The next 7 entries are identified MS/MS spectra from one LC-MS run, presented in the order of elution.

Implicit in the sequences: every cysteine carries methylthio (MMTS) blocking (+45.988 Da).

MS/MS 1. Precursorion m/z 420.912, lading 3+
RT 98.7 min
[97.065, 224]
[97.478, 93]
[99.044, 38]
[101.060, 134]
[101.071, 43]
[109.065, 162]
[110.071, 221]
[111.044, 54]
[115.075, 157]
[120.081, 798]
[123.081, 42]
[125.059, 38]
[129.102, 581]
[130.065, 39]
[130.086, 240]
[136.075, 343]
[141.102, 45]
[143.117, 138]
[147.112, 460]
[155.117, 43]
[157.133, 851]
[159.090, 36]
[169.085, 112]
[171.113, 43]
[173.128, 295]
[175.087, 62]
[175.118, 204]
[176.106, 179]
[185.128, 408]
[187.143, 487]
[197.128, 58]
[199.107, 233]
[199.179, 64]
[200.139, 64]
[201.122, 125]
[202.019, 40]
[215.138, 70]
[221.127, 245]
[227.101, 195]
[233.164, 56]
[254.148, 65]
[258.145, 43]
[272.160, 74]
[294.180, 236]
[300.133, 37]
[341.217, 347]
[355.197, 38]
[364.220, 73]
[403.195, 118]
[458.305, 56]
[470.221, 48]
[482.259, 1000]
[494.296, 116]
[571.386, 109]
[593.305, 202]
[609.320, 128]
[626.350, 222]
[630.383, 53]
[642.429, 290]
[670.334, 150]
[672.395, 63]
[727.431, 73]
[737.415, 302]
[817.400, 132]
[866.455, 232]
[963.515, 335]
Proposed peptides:
* IAIPEKDSLFK (confident, 99%)
Modifications: none
Share of listed intensity explained: 52%
Bonds covered: 8 of 10
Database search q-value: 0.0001
Order taken from the database: I1-A2, S8-L9
Assignments:
120.081 → F immonium
129.102 → y1-H2O
130.086 → y1-NH3
147.112 → y1
157.133 → a2
185.128 → b2
199.107 → internal PE-CO
227.101 → internal PE
258.145 → internal EK
294.180 → y2
355.197 → internal PEK
470.221 → internal PEKD
482.259 → y8²⁺
494.296 → y4
609.320 → y5
670.334 → internal PEKDSL
737.415 → y6
866.455 → y7
963.515 → y8
Probable second peptide in the scan: SIAIIIGR/2 at m/z 421.78, with y1 175.118, b2 201.122, b3 272.160, y4 458.305, y5 571.386, y6 642.429

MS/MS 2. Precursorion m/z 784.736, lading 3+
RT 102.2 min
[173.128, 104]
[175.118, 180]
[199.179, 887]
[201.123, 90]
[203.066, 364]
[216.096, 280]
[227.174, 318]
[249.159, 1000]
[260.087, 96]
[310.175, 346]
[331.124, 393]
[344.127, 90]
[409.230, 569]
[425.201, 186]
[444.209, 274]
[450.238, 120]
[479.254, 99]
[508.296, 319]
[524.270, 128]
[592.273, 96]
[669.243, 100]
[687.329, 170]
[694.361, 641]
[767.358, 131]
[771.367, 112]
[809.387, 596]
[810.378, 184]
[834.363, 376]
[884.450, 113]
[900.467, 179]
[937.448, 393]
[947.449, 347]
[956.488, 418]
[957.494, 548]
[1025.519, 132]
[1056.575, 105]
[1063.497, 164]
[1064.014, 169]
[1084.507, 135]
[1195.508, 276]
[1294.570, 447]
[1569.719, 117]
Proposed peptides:
* LISQDILKENNFQDGEVPHR (probable, 90%)
Modifications: none
Share of listed intensity explained: 53%
Bonds covered: 9 of 19
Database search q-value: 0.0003
Order taken from the database: S3-L7, K8-N11, G15-E16, P18-H19
Assignments:
173.128 → internal IS-CO
175.118 → y1
199.179 → a2
201.123 → internal IS
216.096 → internal SQ
227.174 → b2
331.124 → internal SQD
409.230 → y3
444.209 → internal ISQD
508.296 → y4
694.361 → y6
809.387 → y7
937.448 → y8
947.449 → y16-NH3²⁺
1063.497 → y18²⁺
1084.507 → y9
1294.570 → y11-H2O
1569.719 → y13

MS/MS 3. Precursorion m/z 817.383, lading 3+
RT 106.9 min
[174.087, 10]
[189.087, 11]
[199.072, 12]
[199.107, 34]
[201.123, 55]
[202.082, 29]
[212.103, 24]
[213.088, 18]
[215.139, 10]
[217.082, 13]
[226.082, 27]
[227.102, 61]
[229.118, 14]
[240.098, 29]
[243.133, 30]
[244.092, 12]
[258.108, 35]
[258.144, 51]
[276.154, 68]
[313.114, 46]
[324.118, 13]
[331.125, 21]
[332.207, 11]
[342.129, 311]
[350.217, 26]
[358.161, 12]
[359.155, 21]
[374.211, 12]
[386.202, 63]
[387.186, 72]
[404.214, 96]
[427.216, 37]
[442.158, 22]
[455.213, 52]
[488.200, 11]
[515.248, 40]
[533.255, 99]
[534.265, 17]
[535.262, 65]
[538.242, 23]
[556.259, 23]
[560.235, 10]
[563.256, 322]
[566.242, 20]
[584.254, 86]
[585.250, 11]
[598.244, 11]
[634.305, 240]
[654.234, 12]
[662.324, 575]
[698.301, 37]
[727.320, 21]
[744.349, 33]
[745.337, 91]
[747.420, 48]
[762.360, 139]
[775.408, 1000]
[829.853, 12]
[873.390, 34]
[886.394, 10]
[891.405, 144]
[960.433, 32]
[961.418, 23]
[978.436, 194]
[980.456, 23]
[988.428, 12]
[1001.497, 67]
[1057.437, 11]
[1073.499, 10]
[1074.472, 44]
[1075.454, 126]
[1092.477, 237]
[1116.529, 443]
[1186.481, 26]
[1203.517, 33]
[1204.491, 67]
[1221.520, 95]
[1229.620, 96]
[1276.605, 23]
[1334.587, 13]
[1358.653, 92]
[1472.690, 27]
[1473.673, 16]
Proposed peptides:
* [Gln->pyro-Glu]-QSNLHVIPEDLENSEQTEQEK (confident, 99%)
Modifications: cyclisation to pyroglutamate on the N-terminus
Share of listed intensity explained: 93%
Bonds covered: 16 of 20
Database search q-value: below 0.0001
Order taken from the database: Q1-S2, L4-H5, P8-E9, E20-K21
Assignments:
174.087 → internal SN-CO
189.087 → internal SE-CO
199.072 → b2
199.107 → internal PE-CO
201.123 → internal DL-CO
202.082 → internal SN
215.139 → internal LE-CO
217.082 → internal SE
226.082 → internal EN-H2O
227.102 → internal PE
229.118 → internal DL
240.098 → internal EQ-H2O
243.133 → internal LE
244.092 → internal EN
258.108 → internal EQ
258.144 → y2-H2O
276.154 → y2
313.114 → b3
324.118 → internal PED-H2O
331.125 → internal ENS
342.129 → internal PED
350.217 → internal LHV
358.161 → internal EDL
359.155 → internal EQT
386.202 → y3-H2O
387.186 → y3-NH3
404.214 → y3
455.213 → internal IPED
488.200 → internal EQTE
515.248 → y4-H2O
533.255 → y4
535.262 → a5
563.256 → b5
584.254 → internal PEDLE
634.305 → y5
662.324 → b6
698.301 → internal PEDLEN
744.349 → y6-H2O
745.337 → y6-NH3
762.360 → y6
775.408 → b7
829.853 → y14-NH3²⁺
873.390 → y7-H2O
886.394 → y15-NH3²⁺
891.405 → y7
960.433 → y8-H2O
961.418 → y8-NH3
978.436 → y8
1001.497 → b9
1074.472 → y9-H2O
1075.454 → y9-NH3
1092.477 → y9
1116.529 → b10
1203.517 → y10-H2O
1204.491 → y10-NH3
1221.520 → y10
1229.620 → b11
1358.653 → b12
1472.690 → b13

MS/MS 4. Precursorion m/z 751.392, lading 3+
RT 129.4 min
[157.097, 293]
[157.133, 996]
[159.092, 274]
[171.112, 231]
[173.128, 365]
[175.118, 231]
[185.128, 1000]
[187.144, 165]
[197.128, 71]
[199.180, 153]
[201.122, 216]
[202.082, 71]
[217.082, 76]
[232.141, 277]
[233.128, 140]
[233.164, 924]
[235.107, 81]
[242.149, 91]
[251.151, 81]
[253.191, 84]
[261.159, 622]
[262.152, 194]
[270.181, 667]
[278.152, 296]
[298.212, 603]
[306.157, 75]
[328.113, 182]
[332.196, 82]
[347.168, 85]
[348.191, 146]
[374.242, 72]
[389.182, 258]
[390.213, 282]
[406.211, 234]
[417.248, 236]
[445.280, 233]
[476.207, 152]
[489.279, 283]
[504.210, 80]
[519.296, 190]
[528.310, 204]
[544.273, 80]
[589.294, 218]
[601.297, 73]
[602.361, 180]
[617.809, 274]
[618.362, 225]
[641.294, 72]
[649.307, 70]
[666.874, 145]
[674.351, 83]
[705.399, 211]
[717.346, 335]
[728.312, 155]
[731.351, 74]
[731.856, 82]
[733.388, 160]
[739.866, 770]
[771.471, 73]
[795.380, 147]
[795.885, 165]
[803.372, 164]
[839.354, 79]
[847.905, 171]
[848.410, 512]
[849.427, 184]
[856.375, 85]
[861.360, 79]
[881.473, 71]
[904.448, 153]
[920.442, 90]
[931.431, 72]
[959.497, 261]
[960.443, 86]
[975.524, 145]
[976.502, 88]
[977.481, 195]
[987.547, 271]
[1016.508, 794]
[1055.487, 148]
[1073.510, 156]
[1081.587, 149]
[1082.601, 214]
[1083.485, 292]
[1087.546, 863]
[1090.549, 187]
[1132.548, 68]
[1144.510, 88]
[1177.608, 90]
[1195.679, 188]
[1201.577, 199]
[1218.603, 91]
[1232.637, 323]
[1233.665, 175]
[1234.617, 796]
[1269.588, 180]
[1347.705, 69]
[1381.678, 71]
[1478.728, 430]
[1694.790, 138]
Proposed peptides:
* AIIFISEPYQDNKDVIQMK (confident, 99%)
Modifications: none
Share of listed intensity explained: 32%
Bonds covered: 14 of 18
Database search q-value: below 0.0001
Order taken from the database: A1-I2, S6-E7, N12-K13, M18-K19
Assignments:
157.133 → a2
185.128 → b2
278.152 → y2
298.212 → b3
348.191 → internal FIS
374.242 → internal IIF
389.182 → y3-NH3
406.211 → y3
445.280 → b4
504.210 → internal PYQD
519.296 → y4
601.297 → y10-NH3²⁺
618.362 → y5
731.351 → y12-NH3²⁺
731.856 → y12-NH3²⁺ iso1
733.388 → y6
739.866 → y12²⁺
795.380 → y13-H2O²⁺
795.885 → y13-H2O²⁺ iso1
847.905 → y14²⁺
904.448 → y15²⁺
975.524 → y8
1090.549 → y9
1201.577 → y10-NH3
1218.603 → y10
1381.678 → y11
1478.728 → y12
1694.790 → y14

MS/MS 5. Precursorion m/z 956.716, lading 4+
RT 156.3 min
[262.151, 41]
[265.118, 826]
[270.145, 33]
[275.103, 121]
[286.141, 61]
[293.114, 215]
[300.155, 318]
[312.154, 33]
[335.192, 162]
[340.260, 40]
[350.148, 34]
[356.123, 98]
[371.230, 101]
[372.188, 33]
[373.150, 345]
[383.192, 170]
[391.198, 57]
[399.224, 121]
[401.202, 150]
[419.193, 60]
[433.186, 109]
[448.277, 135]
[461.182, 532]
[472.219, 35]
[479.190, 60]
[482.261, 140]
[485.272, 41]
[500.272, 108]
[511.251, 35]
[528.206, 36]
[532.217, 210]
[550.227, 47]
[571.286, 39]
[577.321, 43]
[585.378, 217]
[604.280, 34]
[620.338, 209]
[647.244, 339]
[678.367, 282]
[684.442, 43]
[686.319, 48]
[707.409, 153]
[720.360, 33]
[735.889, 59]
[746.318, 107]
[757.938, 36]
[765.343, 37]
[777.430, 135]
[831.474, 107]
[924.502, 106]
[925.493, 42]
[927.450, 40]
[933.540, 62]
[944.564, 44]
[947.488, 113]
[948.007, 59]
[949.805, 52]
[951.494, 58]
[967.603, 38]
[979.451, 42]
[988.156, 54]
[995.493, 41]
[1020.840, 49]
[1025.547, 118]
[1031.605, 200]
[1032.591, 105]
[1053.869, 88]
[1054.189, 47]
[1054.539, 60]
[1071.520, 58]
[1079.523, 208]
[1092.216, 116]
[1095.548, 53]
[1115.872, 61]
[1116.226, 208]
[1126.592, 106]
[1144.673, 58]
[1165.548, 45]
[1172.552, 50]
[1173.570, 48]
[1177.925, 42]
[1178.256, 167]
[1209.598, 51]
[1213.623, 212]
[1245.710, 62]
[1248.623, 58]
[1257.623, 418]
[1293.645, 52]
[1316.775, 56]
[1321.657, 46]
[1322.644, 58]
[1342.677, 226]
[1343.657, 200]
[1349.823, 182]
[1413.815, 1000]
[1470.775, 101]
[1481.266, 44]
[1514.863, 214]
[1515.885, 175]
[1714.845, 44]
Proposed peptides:
* EYWADVVDGFKPATSPAFENEKESTTFVTELTSK (probable, 90%)
Modifications: none
Share of listed intensity explained: 50%
Bonds covered: 21 of 33
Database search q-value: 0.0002
Order taken from the database: E1-Y2, V7-F10, P12-A13, T14-S15, P16-A17, F18-E21, T32-K34
Assignments:
265.118 → a2
270.145 → internal PAT
275.103 → b2-H2O
286.141 → internal ADV
293.114 → b2
335.192 → y3
350.148 → internal YW
372.188 → internal NEK
373.150 → internal WAD
419.193 → internal VDGF
448.277 → y4
461.182 → b3-H2O
472.219 → internal WADV
479.190 → b3
532.217 → b4-H2O
550.227 → b4
577.321 → y5
647.244 → b5-H2O
678.367 → y6
735.889 → y13²⁺
746.318 → b6-H2O
777.430 → y7
924.502 → y8
995.493 → y17²⁺
1020.840 → y28³⁺
1025.547 → y9
1053.869 → y29³⁺
1079.523 → y19²⁺
1092.216 → y30³⁺
1115.872 → y31³⁺
1126.592 → y10
1173.570 → y21²⁺
1177.925 → y32³⁺
1178.256 → y32³⁺ iso1
1213.623 → y11
1248.623 → y23-H2O²⁺
1257.623 → y23²⁺
1321.657 → y24²⁺
1342.677 → y12
1470.775 → y13

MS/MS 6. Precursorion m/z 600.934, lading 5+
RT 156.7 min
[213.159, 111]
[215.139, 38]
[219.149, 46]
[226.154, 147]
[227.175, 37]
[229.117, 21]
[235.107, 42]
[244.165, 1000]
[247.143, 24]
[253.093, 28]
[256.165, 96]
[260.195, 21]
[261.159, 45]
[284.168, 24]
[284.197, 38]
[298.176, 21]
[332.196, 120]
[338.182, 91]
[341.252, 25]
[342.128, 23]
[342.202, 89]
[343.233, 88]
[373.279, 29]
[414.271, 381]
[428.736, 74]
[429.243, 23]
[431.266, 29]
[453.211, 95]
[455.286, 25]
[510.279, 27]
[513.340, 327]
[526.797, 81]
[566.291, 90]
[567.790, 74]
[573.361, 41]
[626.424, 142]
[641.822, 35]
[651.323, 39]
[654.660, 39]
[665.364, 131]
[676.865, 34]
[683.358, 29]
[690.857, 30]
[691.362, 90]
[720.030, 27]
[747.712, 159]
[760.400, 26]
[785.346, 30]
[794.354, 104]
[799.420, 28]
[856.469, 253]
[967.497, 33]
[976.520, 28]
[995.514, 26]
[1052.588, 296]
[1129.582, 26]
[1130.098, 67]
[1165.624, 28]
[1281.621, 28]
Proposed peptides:
* SLHDIVKPEDFVLNSEHLTTVLVAVPK (probable, 90%)
Modifications: none
Share of listed intensity explained: 58%
Bonds covered: 12 of 26
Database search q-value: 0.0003
Order taken from the database: S1-H3, K7-E9, F11-V12, L13-V21, P26-K27
Assignments:
213.159 → internal IV
215.139 → internal LT
219.149 → internal FV-CO
226.154 → y2-H2O
229.117 → internal DI
244.165 → y2
247.143 → internal FV
253.093 → internal HD
284.197 → internal LVA
338.182 → b3
341.252 → internal IVK
342.128 → internal PED
343.233 → y3
414.271 → y4
453.211 → b4
455.286 → y9-H2O²⁺
510.279 → b9²⁺
513.340 → y5
566.291 → b5
567.790 → b10²⁺
626.424 → y6
665.364 → b6
690.857 → b12²⁺
1129.582 → b20-H2O²⁺

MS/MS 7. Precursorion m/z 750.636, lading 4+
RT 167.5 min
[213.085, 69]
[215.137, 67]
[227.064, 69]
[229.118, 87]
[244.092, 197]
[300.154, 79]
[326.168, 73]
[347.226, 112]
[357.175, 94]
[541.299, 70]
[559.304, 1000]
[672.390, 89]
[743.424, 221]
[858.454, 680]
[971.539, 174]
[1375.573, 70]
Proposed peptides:
* AIDSSQTAGYHVDLTIQDLLDAIPDISK (probable, 90%)
Modifications: none
Share of listed intensity explained: 96%
Bonds covered: 7 of 27
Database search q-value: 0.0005
Order taken from the database: A1-D3, S4-L19, P24-D25, I26-K28
Assignments:
213.085 → internal PD
215.137 → internal LT
229.118 → internal ID
244.092 → internal QD
300.154 → b3
326.168 → internal IPD
347.226 → y3
357.175 → internal IQD
541.299 → y5-H2O
559.304 → y5
672.390 → y6
743.424 → y7
858.454 → y8
971.539 → y9

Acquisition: This one is from Saccharomyces cerevisiae. Recorded for this sample: material: whole cell lysate, affinity pulldown eluate; medium: YPD; time: mid-exponential phase. Digestion: trypsin. Run on Q Exactive.